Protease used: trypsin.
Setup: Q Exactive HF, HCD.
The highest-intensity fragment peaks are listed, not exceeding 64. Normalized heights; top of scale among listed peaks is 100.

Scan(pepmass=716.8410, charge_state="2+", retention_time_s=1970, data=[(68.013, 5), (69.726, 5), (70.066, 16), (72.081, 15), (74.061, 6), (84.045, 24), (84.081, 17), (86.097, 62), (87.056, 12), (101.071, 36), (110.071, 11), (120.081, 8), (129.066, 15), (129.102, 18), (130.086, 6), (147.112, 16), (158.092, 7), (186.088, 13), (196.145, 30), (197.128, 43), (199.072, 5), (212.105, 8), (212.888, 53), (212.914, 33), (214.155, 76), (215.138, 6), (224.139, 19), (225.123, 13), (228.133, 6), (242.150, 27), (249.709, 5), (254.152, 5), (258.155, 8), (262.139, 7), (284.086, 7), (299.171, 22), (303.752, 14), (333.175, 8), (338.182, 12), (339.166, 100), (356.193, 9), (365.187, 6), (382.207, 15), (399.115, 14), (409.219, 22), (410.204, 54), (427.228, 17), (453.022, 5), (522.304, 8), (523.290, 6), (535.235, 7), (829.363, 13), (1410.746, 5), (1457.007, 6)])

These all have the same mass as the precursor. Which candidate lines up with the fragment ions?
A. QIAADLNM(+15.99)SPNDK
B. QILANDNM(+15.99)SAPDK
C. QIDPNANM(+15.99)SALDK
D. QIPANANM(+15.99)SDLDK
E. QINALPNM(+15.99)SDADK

The answer is E. How many b and y ions does each candidate match? 3 for A, 3 for B, 3 for C, 3 for D and 7 for E.

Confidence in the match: almost certain
Labelled peaks: b3-NH3 = 339.17, a2 = 214.16, imm. L/I = 86.10, b4-NH3 = 410.20, a1 = 101.07, b2 = 242.15, imm. Q-NH3 = 84.05, b4-H2O = 409.22, int(INA) = 299.17, b2-H2O = 224.14, y1-H2O = 129.10, b4 = 427.23, imm. K-NH3 = 84.08, y1 = 147.11, imm. P = 70.07, b2-NH3 = 225.12, y8-CH4SO = 829.36, int(NA) = 186.09, imm. N = 87.06, b3-H2O = 338.18, b3 = 356.19, b5-H2O = 522.30, y3 = 333.18, int(PN) = 212.11, y2 = 262.14, int(NA-CO) = 158.09, y5 = 535.24, b5-NH3 = 523.29, y1-NH3 = 130.09, int(IN) = 228.13